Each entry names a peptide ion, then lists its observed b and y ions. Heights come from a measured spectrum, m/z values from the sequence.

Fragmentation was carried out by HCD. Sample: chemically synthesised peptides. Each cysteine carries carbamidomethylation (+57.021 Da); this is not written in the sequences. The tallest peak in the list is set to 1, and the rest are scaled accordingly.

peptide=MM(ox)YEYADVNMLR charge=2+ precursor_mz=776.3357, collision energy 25
175.119;0.18 "y1"
279.083;0.48 "b2"
288.203;0.20 "y2"
442.146;0.21 "b3"
571.189;0.11 "b4"
632.355;0.07 "y5"
710.815;0.09 "y11++"
747.382;0.19 "y6"
818.419;0.39 "y7"
981.482;0.61 "y8"
1110.525;0.40 "y9"
1273.588;1.00 "y10"

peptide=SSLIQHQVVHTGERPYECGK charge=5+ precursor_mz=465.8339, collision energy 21
147.113;0.16 "y1"
175.071;1.00 "b2"
204.134;0.08 "y2"
377.209;0.13 "b10+++"
399.517;0.14 "y10+++"
445.203;0.18 "y11+++"
455.216;0.20 "y7++"
478.226;0.25 "y12+++"
511.249;0.28 "y13+++"
548.248;0.30 "y9++"
553.935;0.15 "y14+++"
598.772;0.32 "y10++"
599.621;0.61 "y15+++"
642.308;0.55 "y16+++"
680.002;0.18 "y17+++"

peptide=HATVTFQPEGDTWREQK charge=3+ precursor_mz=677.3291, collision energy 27
147.113;0.39 "y1"
209.103;0.59 "b2"
275.171;0.07 "y2"
393.201;0.14 "b7++"
424.225;0.16 "y6++"
510.249;0.32 "y8++"
510.267;0.32 "b5"
623.297;0.88 "y10++"
657.336;0.33 "b6"
735.836;0.25 "b13++"
746.394;0.12 "y5"
785.394;0.39 "b7"
811.384;0.16 "y13++"
847.442;0.15 "y6"
860.918;0.16 "y14++"
878.408;0.10 "b15++"
911.442;0.67 "y15++"
946.961;0.29 "y16++"
1011.489;0.08 "b9"
1019.490;0.28 "y8"
1148.533;0.11 "y9"
1245.586;1.00 "y10"

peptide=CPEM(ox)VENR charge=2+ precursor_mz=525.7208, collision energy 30
175.119;0.14 "y1"
258.091;0.16 "b2"
289.162;0.41 "y2"
387.133;0.32 "b3"
418.204;0.44 "y3"
445.705;1.00 "y7++"
664.308;0.35 "y5"
793.351;0.45 "y6"
890.404;0.18 "y7"

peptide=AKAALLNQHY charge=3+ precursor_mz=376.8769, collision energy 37
182.081;0.05 "y1"
200.139;0.23 "b2"
271.176;0.27 "b3"
319.140;1.00 "y2"
342.214;0.38 "b4"
447.199;0.03 "y3"
455.298;0.34 "b5"
561.242;0.18 "y4"
674.326;0.04 "y5"

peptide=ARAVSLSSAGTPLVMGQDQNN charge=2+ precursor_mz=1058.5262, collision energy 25
247.104;0.08 "y2"
375.162;0.09 "y3"
398.251;0.10 "b4"
485.283;0.04 "b5"
490.189;0.08 "y4"
501.272;0.03 "b11++"
598.367;0.12 "b6"
618.248;0.03 "y5"
675.269;0.24 "y6"
685.399;0.09 "b7"
772.431;0.10 "b8"
806.310;0.38 "y7"
843.468;0.23 "b9"
900.490;0.09 "b10"
905.378;0.15 "y8"
935.478;0.04 "b19++"
992.499;0.05 "b20++"
1001.537;1.00 "b11"
1115.515;0.53 "y10"
1211.674;0.24 "b13"
1216.563;0.04 "y11"
1273.584;0.04 "y12"
1310.743;0.75 "b14"
1344.621;0.04 "y13"
1441.783;0.47 "b15"
1498.805;0.08 "b16"
1626.863;0.10 "b17"
1741.890;0.08 "b18"

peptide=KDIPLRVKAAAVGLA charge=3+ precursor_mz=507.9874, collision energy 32
203.139;0.13 "y2"
244.129;0.40 "b2"
357.213;0.67 "b3"
362.229;0.06 "b6++"
511.329;0.13 "b9++"
546.848;0.44 "b10++"
582.367;0.41 "b11++"
583.374;0.15 "y12++"
631.901;0.53 "b12++"
660.411;1.00 "b13++"
697.430;0.22 "y14++"
716.954;0.19 "b14++"
822.520;0.12 "b7"

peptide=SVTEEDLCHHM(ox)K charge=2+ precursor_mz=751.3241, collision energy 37
147.113;0.09 "y1"
187.108;1.00 "b2"
288.155;0.30 "b3"
294.148;0.33 "y2"
431.207;0.54 "y3"
568.266;0.18 "y4"
658.274;0.21 "y10++"
728.297;0.19 "y5"
841.381;0.11 "y6"
956.408;0.15 "y7"
1085.450;0.15 "y8"
1315.541;0.11 "y10"

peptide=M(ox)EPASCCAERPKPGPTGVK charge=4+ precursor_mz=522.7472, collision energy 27
147.113;0.01 "y1"
277.085;0.11 "b2"
328.192;0.02 "y7++"
548.605;0.05 "y15+++"
572.284;0.05 "y16+++"
583.338;0.01 "y11++"
604.635;1.00 "y17+++"
618.857;0.02 "y12++"
655.377;0.02 "y7"
698.872;0.02 "y13++"
778.887;0.01 "y14++"
822.403;0.08 "y15++"
857.922;0.04 "y16++"

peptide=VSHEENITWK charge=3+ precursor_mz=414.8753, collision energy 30
147.113;0.55 "y1"
217.624;0.06 "y3++"
324.167;0.10 "b3"
333.192;0.53 "y2"
348.651;0.09 "b6++"
434.240;1.00 "y3"
453.209;0.16 "b4"
528.759;0.15 "y8++"
547.324;0.17 "y4"
572.275;0.47 "y9++"
582.252;0.25 "b5"
661.367;0.07 "y5"
696.295;0.56 "b6"
790.409;0.04 "y6"
919.452;0.14 "y7"

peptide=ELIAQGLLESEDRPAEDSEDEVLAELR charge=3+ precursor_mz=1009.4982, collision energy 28
175.119;0.12 "y1"
243.134;1.00 "b2"
288.203;0.14 "y2"
356.218;0.49 "b3"
427.255;0.17 "b4"
488.283;0.06 "y4"
555.314;0.12 "b5"
601.367;0.09 "y5"
612.335;0.13 "b6"
700.435;0.05 "y6"
725.419;0.13 "b7"
786.873;0.07 "y14++"
829.478;0.09 "y7"
864.924;0.23 "y15++"
922.437;0.14 "y16++"
944.505;0.08 "y8"
986.958;0.10 "y17++"
1030.474;0.39 "y18++"
1073.547;0.05 "y9"
1094.996;0.32 "y19++"
1151.538;0.41 "y20++"
1160.579;0.15 "y10"
1208.080;0.17 "y21++"
1236.590;0.82 "y22++"
1275.606;0.08 "y11"
1300.620;0.22 "y23++"
1336.138;0.35 "y24++"
1392.680;0.07 "y25++"
1454.749;0.05 "b13"

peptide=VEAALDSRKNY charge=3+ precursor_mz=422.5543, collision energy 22
182.081;0.01 "y1"
229.118;0.17 "b2"
296.124;0.01 "y2"
300.155;0.02 "b3"
334.180;0.13 "y5++"
371.193;0.02 "b4"
391.693;0.01 "y6++"
424.219;0.01 "y3"
448.235;0.06 "y7++"
483.754;0.10 "y8++"
519.272;1.00 "y9++"
542.791;0.01 "b10++"
583.794;0.55 "y10++"
599.304;0.01 "b6"
667.352;0.02 "y5"
782.379;0.03 "y6"
895.463;0.02 "y7"
966.500;0.01 "y8"

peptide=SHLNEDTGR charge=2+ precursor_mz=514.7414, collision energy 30
175.119;0.05 "y1"
225.098;0.95 "b2"
333.188;0.19 "y3"
338.182;0.26 "b3"
448.215;0.06 "y4"
471.225;0.29 "y8++"
691.301;0.43 "y6"
804.385;1.00 "y7"